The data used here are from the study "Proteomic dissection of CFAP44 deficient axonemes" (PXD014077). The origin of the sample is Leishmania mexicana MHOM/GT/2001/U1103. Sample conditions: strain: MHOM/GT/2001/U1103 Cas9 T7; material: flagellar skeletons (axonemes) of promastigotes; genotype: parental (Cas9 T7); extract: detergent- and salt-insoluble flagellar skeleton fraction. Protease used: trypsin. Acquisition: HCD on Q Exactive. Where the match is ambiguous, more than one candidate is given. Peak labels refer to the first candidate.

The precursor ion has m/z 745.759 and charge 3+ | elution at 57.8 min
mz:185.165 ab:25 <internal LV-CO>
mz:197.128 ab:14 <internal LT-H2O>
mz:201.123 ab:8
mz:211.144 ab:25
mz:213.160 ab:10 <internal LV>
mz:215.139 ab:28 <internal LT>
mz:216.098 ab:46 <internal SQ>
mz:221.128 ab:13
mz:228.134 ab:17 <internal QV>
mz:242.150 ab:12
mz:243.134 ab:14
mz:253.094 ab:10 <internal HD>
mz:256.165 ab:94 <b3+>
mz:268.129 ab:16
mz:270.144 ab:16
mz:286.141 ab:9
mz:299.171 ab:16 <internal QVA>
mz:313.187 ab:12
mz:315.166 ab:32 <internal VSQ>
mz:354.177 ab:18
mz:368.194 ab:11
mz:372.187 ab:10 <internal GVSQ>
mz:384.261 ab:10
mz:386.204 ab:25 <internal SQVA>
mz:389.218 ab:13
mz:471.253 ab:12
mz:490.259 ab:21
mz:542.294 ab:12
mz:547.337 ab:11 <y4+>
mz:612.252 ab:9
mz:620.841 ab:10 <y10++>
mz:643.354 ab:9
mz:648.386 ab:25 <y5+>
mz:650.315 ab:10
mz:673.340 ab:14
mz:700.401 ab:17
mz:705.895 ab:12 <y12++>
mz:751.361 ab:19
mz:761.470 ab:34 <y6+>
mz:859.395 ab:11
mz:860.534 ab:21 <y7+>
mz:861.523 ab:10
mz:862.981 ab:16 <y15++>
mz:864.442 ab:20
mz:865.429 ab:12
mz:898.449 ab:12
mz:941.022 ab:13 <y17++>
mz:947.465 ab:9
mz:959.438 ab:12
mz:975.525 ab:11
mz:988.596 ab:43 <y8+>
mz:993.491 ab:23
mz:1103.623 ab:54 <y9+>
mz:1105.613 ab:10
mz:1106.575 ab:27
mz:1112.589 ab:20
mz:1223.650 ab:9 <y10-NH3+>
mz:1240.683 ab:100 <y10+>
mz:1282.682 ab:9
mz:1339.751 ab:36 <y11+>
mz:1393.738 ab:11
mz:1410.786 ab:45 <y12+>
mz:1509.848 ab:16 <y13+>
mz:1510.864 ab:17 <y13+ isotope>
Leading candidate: AALVGVSQVAVHDQVLTMLRK
Match probability: 99%
Bonds covered: 13 of 20 | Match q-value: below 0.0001 | Measured neutral mass: 2234.255 Da | Residues the ladder does not order: A1-L3, G5-V6, S7-Q8, M18-K21